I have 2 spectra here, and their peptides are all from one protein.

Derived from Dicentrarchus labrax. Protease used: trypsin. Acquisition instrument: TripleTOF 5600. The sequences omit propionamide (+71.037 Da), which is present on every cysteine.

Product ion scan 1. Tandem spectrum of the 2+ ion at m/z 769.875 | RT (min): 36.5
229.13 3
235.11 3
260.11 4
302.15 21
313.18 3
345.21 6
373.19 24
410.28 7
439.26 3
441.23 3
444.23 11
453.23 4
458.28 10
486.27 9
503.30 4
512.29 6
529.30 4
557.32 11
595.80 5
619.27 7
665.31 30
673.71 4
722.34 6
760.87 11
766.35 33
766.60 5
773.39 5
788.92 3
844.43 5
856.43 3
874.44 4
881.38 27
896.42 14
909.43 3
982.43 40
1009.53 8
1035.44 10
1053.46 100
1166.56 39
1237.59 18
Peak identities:
1053.46,y9
982.43,y8
1166.56,y10
766.35,y6
665.31,y5
881.38,y7
373.19,b4
302.15,b3
1237.59,y11
760.87,precursor-H2O++
486.27,b5
773.39,b8
453.23,y3
874.44,b9
856.43,b9-H2O
Sequence: GMLALATDTPDFMR (confidence 90%)

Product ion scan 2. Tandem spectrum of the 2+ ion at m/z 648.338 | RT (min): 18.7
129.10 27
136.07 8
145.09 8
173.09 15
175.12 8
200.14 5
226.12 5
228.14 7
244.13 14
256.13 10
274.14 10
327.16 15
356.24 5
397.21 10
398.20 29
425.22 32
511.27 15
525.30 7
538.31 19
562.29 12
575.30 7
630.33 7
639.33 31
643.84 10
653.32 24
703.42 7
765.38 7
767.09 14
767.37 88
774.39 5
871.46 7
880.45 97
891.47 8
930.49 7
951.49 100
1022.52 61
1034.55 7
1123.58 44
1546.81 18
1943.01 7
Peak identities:
951.49,y8
880.45,y7
767.37,y6
1022.52,y9
1123.58,y10
425.22,y3
639.33,precursor-H2O++
398.20,b5-H2O
653.32,y5
538.31,y4
173.09,b2
327.16,b4-H2O
244.13,ATA internal
562.29,y10++
256.13,b3-H2O
274.14,b3
136.07,Y immonium
175.12,y1
228.14,LN internal
871.46,b9
Sequence: TATAALNDISYR (confidence 90%)

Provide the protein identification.
Nebulin (NEB, A0A8C4F3W3).